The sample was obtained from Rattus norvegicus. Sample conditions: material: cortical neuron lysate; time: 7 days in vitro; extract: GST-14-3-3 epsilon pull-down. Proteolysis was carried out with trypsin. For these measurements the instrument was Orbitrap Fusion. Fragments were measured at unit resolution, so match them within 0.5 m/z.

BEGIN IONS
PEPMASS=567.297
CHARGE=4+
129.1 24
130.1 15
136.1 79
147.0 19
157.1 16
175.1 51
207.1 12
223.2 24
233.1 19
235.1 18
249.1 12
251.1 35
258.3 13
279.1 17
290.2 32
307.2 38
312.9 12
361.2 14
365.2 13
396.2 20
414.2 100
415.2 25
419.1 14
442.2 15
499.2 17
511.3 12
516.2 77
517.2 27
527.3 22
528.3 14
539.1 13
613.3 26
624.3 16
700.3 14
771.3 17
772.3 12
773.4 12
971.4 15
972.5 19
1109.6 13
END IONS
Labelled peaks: y1 175.1, y2 290.2, y3 419.1, y4 516.2, y5 613.3, y5 2+ 307.2, y6 700.3, y7 771.3, y9 971.4, y15 2+ 773.4, b3 414.2, b4 527.3, b5 624.3, b5 2+ 312.9, b6 2+ 361.2, y1-H2O 157.1, b3-H2O 396.2, a2 249.1, immonium Y 136.1, b3 M+1 415.2, y4 M+1 517.2
Best match: LYHLPPPSVGPHSIASPPEDR
Reliability: 99%
Mods: none
Chemical formula: C103H156N28O30
Monoisotopic mass: 2265.1542 Da
Explained intensity: 66%
Measured neutral mass: 2265.159 Da
Stretches of unproven order: L1-H3, P7-H12, S13-I14